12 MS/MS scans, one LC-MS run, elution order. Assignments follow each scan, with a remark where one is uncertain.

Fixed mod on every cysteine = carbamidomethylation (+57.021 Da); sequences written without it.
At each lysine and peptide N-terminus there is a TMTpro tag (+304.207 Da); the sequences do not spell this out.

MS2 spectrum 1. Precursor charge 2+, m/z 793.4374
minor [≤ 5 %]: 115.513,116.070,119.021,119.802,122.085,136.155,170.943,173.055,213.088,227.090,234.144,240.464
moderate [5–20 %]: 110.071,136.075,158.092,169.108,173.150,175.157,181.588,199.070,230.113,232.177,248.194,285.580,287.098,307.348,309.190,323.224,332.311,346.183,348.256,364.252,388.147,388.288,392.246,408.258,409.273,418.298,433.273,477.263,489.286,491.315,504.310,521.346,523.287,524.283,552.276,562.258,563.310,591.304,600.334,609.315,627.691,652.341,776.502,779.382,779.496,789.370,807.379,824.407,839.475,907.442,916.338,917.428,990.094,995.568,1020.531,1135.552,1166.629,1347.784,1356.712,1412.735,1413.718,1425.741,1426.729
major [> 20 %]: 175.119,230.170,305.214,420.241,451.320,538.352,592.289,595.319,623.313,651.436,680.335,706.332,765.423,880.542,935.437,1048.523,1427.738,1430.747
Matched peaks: 451.320 is y1, 538.352 is y2, 651.436 is y3, 779.496 is y4, 880.542 is y5, 995.568 is y6, 1166.629 is y8, 420.241 is b1, 477.263 is b2, 591.304 is b3, 706.332 is b4, 807.379 is b5, 935.437 is b6, 1048.523 is b7, 1135.552 is b8, 489.286 is y6-H2O^2, 789.370 is b5-H2O, 917.428 is b6-H2O, 392.246 is a1, 563.310 is a3, 779.382 is a5, 907.442 is a6, 1020.531 is a7, 287.098 is internal GNN(+0.98), 388.147 is internal GNN(+0.98)T, 305.214 is tag ion
Call: DGNN(+0.98)TQLSK 90% or DGN(+0.98)NTQLSK 5%
Positional isomers that this scan does not fully resolve.
Formula: C54[13C]14H114N14[15N]4O24

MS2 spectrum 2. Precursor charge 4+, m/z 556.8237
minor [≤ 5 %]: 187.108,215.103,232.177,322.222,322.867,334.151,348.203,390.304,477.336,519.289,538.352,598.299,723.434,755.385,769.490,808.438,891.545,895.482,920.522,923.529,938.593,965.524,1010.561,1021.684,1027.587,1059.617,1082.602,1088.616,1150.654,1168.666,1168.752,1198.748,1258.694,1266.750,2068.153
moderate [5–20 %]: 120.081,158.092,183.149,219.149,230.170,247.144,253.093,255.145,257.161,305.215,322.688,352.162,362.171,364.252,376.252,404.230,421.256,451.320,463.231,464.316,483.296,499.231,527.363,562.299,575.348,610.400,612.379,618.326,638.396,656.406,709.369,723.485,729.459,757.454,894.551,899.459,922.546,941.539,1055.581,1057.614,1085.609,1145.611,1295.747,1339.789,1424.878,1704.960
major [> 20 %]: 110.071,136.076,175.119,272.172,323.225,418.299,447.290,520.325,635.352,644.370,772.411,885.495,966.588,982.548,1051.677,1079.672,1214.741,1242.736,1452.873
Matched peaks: 175.119 is y1, 418.299 is b1, 656.406 is b3, 769.490 is b4, 941.539 is b6, 1055.581 is b7, 1168.666 is b8, 158.092 is y1-NH3, 575.348 is y9-H2O^2, 638.396 is b3-H2O, 923.529 is b6-H2O, 519.289 is b7-H2O^2, 1150.654 is b8-H2O, 390.304 is a1, 527.363 is a2, 1027.587 is a7, 110.071 is H immonium, 305.215 is tag ion
Call: LHTLGDNLLDPRREIR selected as M+2 85%
Formula: C90[13C]7H165N29[15N]2O28

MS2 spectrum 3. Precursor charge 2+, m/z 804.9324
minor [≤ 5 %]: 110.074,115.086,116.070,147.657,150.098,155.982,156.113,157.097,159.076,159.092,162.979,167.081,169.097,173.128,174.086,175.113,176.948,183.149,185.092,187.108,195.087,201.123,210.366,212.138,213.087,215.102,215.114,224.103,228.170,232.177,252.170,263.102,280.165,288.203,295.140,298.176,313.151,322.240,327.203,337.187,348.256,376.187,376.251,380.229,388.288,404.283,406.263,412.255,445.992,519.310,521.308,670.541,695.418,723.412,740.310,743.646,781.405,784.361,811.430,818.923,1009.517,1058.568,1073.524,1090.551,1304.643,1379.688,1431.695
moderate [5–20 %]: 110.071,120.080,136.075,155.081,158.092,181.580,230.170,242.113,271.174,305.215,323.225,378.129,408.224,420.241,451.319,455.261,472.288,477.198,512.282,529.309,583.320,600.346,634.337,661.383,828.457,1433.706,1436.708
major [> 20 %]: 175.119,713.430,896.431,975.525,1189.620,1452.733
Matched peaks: 175.119 is y1, 288.203 is y2, 472.288 is y4, 529.309 is y5, 600.346 is y6, 713.430 is y7, 828.457 is y8, 975.525 is y9, 1090.551 is y10, 1189.620 is y11, 420.241 is b1, 519.310 is b2, 634.337 is b3, 781.405 is b4, 896.431 is b5, 1009.517 is b6, 158.092 is y1-NH3, 271.174 is y2-NH3, 455.261 is y4-NH3, 512.282 is y5-NH3, 583.320 is y6-NH3, 695.418 is y7-H2O, 811.430 is y8-NH3, 1073.524 is y10-NH3, 155.081 is internal GP, 157.097 is internal PS-CO, 167.081 is internal PS-H2O, 173.128 is internal SI-CO, 185.092 is internal PS, 187.108 is internal VD-CO, 201.123 is internal SI, 215.102 is internal VD, 224.103 is internal GPS-H2O, 242.113 is internal GPS, 263.102 is internal DF, 280.165 is internal PSI-H2O, 298.176 is internal PSI, 313.151 is internal AGPS, 376.187 is internal FDI, 378.129 is internal DFD, 477.198 is internal VDFD, 120.080 is F immonium, 305.215 is tag ion
Call: DVDFDIAGPSIR 99%
Formula: C65[13C]7H114N16[15N]2O23

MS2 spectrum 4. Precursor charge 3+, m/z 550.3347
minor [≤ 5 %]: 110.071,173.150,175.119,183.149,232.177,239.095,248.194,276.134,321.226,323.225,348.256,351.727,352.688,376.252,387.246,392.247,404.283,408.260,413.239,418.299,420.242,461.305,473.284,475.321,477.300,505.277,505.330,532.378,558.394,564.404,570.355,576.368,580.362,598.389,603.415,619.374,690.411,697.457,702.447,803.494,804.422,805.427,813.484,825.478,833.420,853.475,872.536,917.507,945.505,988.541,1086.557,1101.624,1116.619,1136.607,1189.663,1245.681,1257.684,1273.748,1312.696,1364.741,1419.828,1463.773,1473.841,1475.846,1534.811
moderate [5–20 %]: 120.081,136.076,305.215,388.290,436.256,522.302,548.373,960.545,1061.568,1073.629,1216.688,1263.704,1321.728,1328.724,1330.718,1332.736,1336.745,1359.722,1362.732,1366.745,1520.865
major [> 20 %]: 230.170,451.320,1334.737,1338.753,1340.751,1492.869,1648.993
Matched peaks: none
Call: none found

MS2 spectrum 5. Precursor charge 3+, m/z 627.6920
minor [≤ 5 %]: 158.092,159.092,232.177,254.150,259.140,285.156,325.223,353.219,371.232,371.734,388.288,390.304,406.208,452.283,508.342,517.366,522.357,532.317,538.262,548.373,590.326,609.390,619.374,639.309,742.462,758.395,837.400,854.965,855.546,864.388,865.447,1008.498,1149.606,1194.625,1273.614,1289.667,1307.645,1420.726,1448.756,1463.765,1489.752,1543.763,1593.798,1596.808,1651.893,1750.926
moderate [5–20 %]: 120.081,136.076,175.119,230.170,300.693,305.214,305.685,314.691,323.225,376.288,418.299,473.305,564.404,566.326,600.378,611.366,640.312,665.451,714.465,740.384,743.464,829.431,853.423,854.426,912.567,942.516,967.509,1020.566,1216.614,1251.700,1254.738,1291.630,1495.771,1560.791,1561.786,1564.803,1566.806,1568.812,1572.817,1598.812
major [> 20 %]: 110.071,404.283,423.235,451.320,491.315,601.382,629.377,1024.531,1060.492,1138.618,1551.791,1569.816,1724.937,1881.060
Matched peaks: 451.320 is y1, 564.404 is y2, 665.451 is y3, 1149.606 is y7, 1463.765 is y10, 418.299 is b1, 619.374 is b3, 1216.614 is b8, 390.304 is a1, 1881.060 is precursor, 120.081 is F immonium, 305.214 is tag ion
Call: LNSIEFADTIK and a sodium ion in place of a proton (+21.982 Da), position not fixed by the fragments 40%

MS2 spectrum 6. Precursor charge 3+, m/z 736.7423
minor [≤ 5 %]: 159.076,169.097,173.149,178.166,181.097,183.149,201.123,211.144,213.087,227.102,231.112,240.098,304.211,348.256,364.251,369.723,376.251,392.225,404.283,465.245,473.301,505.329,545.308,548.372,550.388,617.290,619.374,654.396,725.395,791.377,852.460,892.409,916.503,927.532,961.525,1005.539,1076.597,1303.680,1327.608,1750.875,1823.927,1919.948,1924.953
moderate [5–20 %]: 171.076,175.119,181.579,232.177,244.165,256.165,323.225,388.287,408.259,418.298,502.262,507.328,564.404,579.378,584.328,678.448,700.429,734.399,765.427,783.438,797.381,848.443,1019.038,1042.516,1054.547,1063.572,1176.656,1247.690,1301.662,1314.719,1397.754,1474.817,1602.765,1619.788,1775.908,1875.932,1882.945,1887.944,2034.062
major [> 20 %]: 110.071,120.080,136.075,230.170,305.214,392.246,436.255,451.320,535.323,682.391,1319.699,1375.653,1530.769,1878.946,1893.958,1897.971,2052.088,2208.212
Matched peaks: 451.320 is y1, 579.378 is y2, 678.448 is y3, 916.503 is y5, 1063.572 is y6, 1176.656 is y7, 1247.690 is y8, 1474.817 is y10, 392.246 is b1, 505.329 is b2, 619.374 is b3, 734.399 is b4, 848.443 is b5, 961.525 is b6, 1530.769 is b11, 364.251 is a1, 2208.212 is precursor, 120.080 is F immonium, 305.214 is tag ion
Call: SINDNIAIFTDVQK, carrying a sodium ion in place of a proton (+21.982 Da) at an undetermined site 90%

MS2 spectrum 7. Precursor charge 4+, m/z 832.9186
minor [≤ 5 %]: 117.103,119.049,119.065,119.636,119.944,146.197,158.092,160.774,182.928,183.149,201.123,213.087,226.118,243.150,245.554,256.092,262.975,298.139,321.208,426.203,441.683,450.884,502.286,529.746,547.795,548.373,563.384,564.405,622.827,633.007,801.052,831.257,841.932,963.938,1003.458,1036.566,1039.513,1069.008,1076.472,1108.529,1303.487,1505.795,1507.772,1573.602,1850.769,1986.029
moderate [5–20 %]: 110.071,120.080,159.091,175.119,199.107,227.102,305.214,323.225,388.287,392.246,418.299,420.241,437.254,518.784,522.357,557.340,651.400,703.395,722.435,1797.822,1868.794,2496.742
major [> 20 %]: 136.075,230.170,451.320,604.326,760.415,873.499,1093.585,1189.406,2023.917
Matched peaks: 451.320 is y1, 522.357 is y2, 651.400 is y3, 722.435 is y4, 1797.822 is y13, 963.938 is y14^2, 2023.917 is y15, 1069.008 is y16^2, 392.246 is b1, 604.326 is b3, 703.395 is b4, 760.415 is b5, 873.499 is b6, 1036.566 is b7, 1093.585 is b8, 1003.458 is y15-H2O^2, 199.107 is internal PE-CO, 213.087 is internal PD, 227.102 is internal PE, 136.075 is Y immonium, 305.214 is tag ion
Call: SPDVGLYGVIPECGETYQSDLAEAK with a sodium ion in place of a proton (+21.982 Da); the site is not settled 90%

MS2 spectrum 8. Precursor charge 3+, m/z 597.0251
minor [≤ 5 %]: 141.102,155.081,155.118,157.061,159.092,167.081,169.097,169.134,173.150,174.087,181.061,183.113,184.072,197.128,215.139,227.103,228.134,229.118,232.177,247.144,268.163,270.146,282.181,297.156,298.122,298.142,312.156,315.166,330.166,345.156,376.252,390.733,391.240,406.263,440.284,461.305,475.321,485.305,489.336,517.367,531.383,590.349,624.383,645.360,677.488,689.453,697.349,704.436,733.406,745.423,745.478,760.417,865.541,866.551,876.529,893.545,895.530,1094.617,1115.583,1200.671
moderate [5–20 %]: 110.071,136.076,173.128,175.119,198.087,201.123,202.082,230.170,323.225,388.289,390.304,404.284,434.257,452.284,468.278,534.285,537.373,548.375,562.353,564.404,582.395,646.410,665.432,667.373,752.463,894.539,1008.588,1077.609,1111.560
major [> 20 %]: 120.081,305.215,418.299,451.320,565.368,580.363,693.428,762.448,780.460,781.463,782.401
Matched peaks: 451.320 is y1, 580.363 is y2, 418.299 is b1, 565.368 is b2, 693.428 is b3, 780.460 is b4, 893.545 is b5, 1094.617 is b7, 562.353 is y2-H2O, 762.448 is b4-H2O, 390.304 is a1, 537.373 is a2, 665.432 is a3, 752.463 is a4, 590.349 is precursor-H2O^3, 173.128 is internal SL-CO, 174.087 is internal NS-CO, 183.113 is internal SL-H2O, 184.072 is internal NS-H2O, 201.123 is internal SL, 202.082 is internal NS, 228.134 is internal LN, 297.156 is internal SLN-H2O, 312.156 is internal SLE-H2O, 315.166 is internal SLN, 330.166 is internal SLE, 120.081 is F immonium, 305.215 is tag ion, 781.463 is b4 M+1
Call: LFQSLNSLEK selected as M+2 99%
Formula: C69[13C]14H137N15[15N]4O23

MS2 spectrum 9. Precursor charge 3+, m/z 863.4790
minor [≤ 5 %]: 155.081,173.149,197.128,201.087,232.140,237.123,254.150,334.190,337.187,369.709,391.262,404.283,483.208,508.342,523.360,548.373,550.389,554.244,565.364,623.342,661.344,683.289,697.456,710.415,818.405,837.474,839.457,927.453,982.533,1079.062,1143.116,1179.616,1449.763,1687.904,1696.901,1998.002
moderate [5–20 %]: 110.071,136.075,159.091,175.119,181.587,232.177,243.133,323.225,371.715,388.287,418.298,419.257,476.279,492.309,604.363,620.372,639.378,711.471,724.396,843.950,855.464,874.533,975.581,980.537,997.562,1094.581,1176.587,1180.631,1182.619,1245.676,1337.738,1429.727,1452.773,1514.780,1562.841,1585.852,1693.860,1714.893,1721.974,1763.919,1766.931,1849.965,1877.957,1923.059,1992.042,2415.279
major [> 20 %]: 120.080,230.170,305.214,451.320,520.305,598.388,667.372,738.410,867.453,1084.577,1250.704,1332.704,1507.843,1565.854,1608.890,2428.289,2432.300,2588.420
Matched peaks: none
Call: no reliable match

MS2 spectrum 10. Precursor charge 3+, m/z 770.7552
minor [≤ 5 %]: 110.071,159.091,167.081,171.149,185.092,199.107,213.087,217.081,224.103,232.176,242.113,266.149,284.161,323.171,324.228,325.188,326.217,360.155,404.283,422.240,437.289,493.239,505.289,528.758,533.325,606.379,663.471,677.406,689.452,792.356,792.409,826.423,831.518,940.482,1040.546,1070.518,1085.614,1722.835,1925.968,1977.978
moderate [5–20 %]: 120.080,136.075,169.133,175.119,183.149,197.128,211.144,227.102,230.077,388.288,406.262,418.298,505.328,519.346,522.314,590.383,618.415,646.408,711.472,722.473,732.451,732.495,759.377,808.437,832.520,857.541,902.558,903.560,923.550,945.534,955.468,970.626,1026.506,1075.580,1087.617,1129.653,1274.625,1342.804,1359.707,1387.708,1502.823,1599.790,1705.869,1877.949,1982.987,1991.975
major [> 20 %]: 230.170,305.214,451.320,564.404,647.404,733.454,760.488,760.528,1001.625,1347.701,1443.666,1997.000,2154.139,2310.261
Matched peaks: none
Call: none found

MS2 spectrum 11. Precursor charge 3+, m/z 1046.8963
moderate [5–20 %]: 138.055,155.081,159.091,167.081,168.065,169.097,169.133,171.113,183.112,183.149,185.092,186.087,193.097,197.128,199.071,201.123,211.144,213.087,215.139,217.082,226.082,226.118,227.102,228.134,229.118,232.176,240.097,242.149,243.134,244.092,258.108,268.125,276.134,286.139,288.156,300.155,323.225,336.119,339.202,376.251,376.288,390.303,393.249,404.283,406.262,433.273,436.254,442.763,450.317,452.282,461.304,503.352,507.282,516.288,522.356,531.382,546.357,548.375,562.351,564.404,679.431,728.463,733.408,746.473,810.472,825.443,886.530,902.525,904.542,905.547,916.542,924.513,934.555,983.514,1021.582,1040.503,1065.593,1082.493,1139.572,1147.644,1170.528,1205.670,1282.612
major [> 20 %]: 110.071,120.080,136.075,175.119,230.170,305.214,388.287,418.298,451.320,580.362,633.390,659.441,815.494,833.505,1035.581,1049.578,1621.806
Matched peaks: 175.119 is y1, 1082.493 is y8, 1282.612 is y10, 433.273 is b1, 546.357 is b2, 633.390 is b3, 746.473 is b4, 833.505 is b5, 904.542 is b6, 1035.581 is b7, 728.463 is b4-H2O, 815.494 is b5-H2O, 886.530 is b6-H2O, 136.075 is Y immonium, 305.214 is tag ion, 905.547 is b6 M+1
Call: QLSLSAMPVLTAPQLISLYICDENR selected as M+2 90%
Formula: C132[13C]7H231N33[15N]2O42S2

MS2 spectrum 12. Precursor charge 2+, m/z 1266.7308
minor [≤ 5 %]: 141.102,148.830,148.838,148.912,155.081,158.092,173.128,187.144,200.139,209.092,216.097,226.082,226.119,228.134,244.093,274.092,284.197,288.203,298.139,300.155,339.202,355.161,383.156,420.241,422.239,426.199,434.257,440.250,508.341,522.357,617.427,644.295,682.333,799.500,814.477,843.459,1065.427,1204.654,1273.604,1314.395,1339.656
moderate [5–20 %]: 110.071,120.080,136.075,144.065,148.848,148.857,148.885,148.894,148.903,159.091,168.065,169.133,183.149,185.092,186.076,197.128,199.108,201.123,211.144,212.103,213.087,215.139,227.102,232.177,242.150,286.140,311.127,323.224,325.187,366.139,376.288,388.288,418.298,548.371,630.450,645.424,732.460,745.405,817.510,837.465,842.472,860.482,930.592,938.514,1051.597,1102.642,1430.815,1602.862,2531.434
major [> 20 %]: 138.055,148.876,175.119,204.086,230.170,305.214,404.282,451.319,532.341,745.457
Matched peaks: 175.119 is y1, 288.203 is y2, 745.457 is y7, 860.482 is y8, 1204.654 is y12, 1430.815 is y14, 1602.862 is y16, 404.282 is b1, 532.341 is b2, 645.424 is b3, 817.510 is b5, 930.592 is b6, 1102.642 is b8, 158.092 is y1-NH3, 842.472 is y8-H2O, 843.459 is y8-NH3, 799.500 is b5-H2O, 376.288 is a1, 617.427 is a3, 242.150 is internal AIG, 284.197 is internal ILG, 286.140 is internal IGD, 305.214 is tag ion
Call: VQITAIGDILGSSIN(+0.98)GLSSLIR 99%
Formula: C105[13C]7H195N27[15N]2O36

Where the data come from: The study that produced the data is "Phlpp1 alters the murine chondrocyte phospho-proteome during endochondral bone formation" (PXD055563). In terms of species, the sample is from Mus musculus. Conditions of this sample: material: chondrocytes; extract: total protein (unenriched); fraction: 08. The peptides come from proteins digested with trypsin. Instrument: Orbitrap Fusion Lumos.